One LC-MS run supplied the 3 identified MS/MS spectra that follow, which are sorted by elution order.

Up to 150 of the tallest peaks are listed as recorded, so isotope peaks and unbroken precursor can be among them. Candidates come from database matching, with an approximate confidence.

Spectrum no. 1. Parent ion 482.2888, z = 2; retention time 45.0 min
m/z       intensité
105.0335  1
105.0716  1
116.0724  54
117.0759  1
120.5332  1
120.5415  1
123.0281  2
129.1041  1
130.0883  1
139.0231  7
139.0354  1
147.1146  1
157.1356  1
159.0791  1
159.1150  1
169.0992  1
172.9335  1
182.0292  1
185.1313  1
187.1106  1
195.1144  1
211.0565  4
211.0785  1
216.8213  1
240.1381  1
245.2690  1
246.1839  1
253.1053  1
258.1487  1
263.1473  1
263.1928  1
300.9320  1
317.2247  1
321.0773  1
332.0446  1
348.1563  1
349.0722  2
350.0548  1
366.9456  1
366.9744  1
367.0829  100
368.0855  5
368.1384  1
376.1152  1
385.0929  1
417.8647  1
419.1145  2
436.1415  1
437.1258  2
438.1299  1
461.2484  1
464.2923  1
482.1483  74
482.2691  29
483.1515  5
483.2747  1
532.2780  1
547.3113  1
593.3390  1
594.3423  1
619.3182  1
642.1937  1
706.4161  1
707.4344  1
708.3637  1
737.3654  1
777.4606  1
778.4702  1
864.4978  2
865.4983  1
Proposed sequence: VSAIEFAVK (prob. 0.90)
Matched intensity: 4% | Cleavages seen: 7 of 8 | Observed mass: 962.563 Da
Fragment annotation:
- y8, 864.4978
- y7, 777.4606
- a2, 159.1150
- b2, 187.1106
- y8 isotope, 865.4983
- y6, 706.4161
- y5, 593.3390
- b3-H2O, 240.1381
- y7 isotope, 778.4702
- y4, 464.2923
- b2-H2O, 169.0992
- y1, 147.1146
- y5 isotope, 594.3423
- b3, 258.1487
- y1-NH3, 130.0883
- y2, 246.1839

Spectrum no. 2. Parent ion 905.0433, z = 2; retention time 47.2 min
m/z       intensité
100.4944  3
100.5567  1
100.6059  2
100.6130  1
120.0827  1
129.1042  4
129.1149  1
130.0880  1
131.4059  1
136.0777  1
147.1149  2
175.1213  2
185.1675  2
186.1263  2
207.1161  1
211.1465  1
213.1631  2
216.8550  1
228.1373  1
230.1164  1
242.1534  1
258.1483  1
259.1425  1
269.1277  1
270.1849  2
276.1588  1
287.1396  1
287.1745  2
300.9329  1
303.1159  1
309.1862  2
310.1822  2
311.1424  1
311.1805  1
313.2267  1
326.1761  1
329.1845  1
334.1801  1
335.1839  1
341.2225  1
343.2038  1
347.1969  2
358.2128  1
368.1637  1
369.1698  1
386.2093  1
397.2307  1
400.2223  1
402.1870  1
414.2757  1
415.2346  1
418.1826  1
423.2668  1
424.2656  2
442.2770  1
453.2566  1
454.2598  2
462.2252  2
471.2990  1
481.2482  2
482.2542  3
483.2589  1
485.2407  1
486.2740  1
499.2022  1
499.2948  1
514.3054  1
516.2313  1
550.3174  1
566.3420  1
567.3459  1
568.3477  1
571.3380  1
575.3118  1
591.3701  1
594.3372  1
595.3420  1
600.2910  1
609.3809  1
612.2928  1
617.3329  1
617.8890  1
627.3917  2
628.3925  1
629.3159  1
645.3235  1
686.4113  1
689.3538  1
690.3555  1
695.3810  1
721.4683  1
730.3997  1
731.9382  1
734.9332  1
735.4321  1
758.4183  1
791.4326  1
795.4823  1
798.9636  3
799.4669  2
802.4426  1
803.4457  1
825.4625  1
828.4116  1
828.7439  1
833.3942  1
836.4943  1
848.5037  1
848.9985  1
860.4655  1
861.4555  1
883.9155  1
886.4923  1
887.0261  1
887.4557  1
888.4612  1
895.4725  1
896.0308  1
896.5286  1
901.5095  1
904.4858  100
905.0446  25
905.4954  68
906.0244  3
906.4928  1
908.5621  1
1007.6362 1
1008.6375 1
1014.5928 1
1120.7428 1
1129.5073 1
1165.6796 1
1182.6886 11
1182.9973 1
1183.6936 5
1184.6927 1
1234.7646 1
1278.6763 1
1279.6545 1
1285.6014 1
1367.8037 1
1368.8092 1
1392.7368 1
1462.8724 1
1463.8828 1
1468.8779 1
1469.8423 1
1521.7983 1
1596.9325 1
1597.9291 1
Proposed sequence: IVGATGKPALVLNIDAEK (prob. 0.99)
Matched intensity: 29% | Cleavages seen: 16 of 17 | Protein's organism: Carnobacterium divergens | Observed mass: 1808.072 Da
Fragment annotation:
- precursor++, 905.0446
- y11, 1182.6886
- y11 isotope, 1183.6936
- y1-H2O, 129.1042
- y16++, 798.9636
- int(TGK), 287.1745
- b7, 627.3917
- y16++ isotope, 799.4669
- y1, 147.1149
- a2, 185.1675
- y3, 347.1969
- b5-H2O, 424.2656
- b3, 270.1849
- y4, 462.2252
- b2, 213.1631
- y7, 802.4426
- y13, 1367.8037
- b4, 341.2225
- y17++, 848.5037
- b5, 442.2770
- precursor-H2O++, 896.0308
- y6, 689.3538
- precursor-H2O++ isotope, 896.5286
- y2, 276.1588
- y16, 1596.9325
- a4, 313.2267
- b11, 1007.6362
- y1-NH3, 130.0880
- int(VGA), 228.1373
- b10, 908.5621
- y2-H2O, 258.1483
- y8, 901.5095
- b7-H2O, 609.3809
- y14++, 734.9332
- y13 isotope, 1368.8092
- b6, 499.2948
- y11 2nd isotope, 1184.6927
- a5, 414.2757
- y9, 1014.5928
- y5, 575.3118
- int(GATG), 287.1396
- b15, 1462.8724
- b15++, 731.9382
- b7 isotope, 628.3925
- y17++ isotope, 848.9985
- b13, 1234.7646
- int(ATGK), 358.2128
- a6, 471.2990
- b9, 795.4823
- int(GAT), 230.1164
- b11 isotope, 1008.6375
- b13++, 617.8890
- y14++ isotope, 735.4321
- b15 isotope, 1463.8828
- y3-H2O, 329.1845
- y16 isotope, 1597.9291
- y6 isotope, 690.3555
- y7 isotope, 803.4457

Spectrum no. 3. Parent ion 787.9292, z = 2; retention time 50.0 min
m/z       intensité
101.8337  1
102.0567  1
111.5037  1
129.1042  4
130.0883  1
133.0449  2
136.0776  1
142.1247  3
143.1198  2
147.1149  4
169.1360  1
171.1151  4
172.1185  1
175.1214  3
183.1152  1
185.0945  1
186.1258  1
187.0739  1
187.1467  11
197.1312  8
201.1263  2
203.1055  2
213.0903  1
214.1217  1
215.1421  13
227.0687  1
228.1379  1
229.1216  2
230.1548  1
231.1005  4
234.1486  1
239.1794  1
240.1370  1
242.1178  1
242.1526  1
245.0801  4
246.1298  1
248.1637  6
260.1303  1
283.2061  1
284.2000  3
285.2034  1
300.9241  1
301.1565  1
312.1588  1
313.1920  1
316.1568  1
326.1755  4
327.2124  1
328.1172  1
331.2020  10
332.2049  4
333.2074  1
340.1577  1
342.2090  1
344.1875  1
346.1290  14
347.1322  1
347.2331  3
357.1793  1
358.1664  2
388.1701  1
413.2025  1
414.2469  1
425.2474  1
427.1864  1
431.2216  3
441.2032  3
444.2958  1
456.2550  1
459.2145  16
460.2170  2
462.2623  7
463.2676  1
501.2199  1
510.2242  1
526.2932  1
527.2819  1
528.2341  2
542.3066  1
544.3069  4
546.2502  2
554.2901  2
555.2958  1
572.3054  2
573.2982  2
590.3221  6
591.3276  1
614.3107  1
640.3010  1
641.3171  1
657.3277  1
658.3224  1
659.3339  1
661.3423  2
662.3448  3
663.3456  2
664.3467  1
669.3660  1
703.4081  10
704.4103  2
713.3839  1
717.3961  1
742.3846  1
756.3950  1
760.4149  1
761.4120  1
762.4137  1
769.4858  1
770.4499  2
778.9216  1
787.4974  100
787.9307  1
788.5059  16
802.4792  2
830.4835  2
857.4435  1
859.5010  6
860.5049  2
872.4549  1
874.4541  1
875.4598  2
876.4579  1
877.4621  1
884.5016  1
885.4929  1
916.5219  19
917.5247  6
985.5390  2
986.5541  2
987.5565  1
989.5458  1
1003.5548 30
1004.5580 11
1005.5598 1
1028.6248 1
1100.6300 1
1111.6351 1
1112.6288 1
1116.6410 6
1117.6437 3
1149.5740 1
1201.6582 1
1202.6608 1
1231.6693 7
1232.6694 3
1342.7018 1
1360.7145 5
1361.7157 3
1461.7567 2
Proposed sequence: ITEDLSGGVLQDVTK (prob. 0.99)
Matched intensity: 55% | Cleavages seen: 14 of 14 | Observed mass: 1573.844 Da
Fragment annotation:
- y10, 1003.5548
- y9, 916.5219
- b4, 459.2145
- int(TED), 346.1290
- b2, 215.1421
- a2, 187.1467
- y10 isotope, 1004.5580
- y6, 703.4081
- b2-H2O, 197.1312
- y12, 1231.6693
- y4, 462.2623
- y9 isotope, 917.5247
- y8, 859.5010
- y11, 1116.6410
- y2, 248.1637
- y5, 590.3221
- y13, 1360.7145
- y1, 147.1149
- b3-H2O, 326.1755
- a5, 544.3069
- int(ED), 245.0801
- y1-H2O, 129.1042
- int(TE), 231.1005
- y12 isotope, 1232.6694
- b4-H2O, 441.2032
- y3, 347.2331
- a4, 431.2216
- y11 isotope, 1117.6437
- y13 isotope, 1361.7157
- b5, 572.3054
- int(LS), 201.1263
- int(DL), 229.1216
- y7, 802.4792
- y6 isotope, 704.4103
- b4 isotope, 460.2170
- b5-H2O, 554.2901
- int(EDL), 358.1664
- int(TE-CO), 203.1055
- y5-NH3, 573.2982
- y8 isotope, 860.5049
- b10, 985.5390
- y14, 1461.7567
- y1-NH3, 130.0883
- int(LQD), 357.1793
- imm(E), 102.0567
- int(TED) isotope, 347.1322
- b6-H2O, 641.3171
- y13-H2O, 1342.7018
- int(TE-H2O), 213.0903
- int(DLS), 316.1568
- int(TED-H2O), 328.1172
- int(EDL-H2O), 340.1577
- int(GGV), 214.1217
- y5 isotope, 591.3276
- b6, 659.3339
- int(VLQD), 456.2550
- y4 isotope, 463.2676
- b9, 872.4549
- precursor++, 787.9307
- int(LQ), 242.1526
- int(SGGV), 301.1565
- int(LS-H2O), 183.1152
- b3, 344.1875
- y10 2nd isotope, 1005.5598
- int(ED-H2O), 227.0687
- y2-H2O, 230.1548
- precursor-H2O++, 778.9216
- b5-H2O isotope, 555.2958

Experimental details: The sample: material: bacterial cells; medium: meat simulation medium; time: exponential growth phase. Digestion: trypsin. Spectra were acquired by HCD fragmentation; the instrument was Q Exactive HF-X.